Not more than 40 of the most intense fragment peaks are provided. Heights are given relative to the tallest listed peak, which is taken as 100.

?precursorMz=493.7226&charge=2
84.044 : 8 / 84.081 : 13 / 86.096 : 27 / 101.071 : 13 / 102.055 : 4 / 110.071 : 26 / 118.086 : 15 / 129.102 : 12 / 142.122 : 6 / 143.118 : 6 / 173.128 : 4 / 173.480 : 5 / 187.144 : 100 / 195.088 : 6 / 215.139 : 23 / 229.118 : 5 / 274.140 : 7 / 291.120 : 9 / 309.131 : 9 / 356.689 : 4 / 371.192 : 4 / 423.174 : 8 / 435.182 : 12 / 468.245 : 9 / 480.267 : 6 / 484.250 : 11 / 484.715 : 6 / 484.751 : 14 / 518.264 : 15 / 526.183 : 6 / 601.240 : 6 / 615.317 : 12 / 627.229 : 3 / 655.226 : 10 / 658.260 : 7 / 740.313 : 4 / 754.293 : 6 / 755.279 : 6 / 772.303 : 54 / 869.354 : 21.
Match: TINGHNCEV
Confidence: 99%
Modified residues: none
Chemical formula: C39H63N13O15S
Explained intensity: 67%
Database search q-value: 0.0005
Protein's organism: Homo sapiens
Order not fixed by the main ion series: T1-I2, H5-C7
Ions assigned: y1 at 118.086, y5 at 601.240, y6 at 658.260, y7 at 772.303, b2 at 215.139, b7 at 740.313, b8 at 869.354, b8²⁺ at 435.182, y2-H2O at 229.118, y7-H2O at 754.293, y7-NH3 at 755.279, a2 at 187.144, precursor-H2O²⁺ at 484.715, internal GH at 195.088, internal NGH at 309.131, internal NGHN at 423.174, E-H2O immonium at 84.044, L/I immonium at 86.096, E immonium at 102.055, H immonium at 110.071
Further peaks fit a co-eluting peptide: KM[Oxidation]LEPPPSA, 2+, precursor 493.25. Ions: y3 at 274.140, y4 at 371.192, y5 at 468.245, b4 at 518.264, b5 at 615.317

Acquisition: In terms of species, the sample is from Homo sapiens. These are peptides measured without any protease digest. Measured on Orbitrap Fusion (HCD).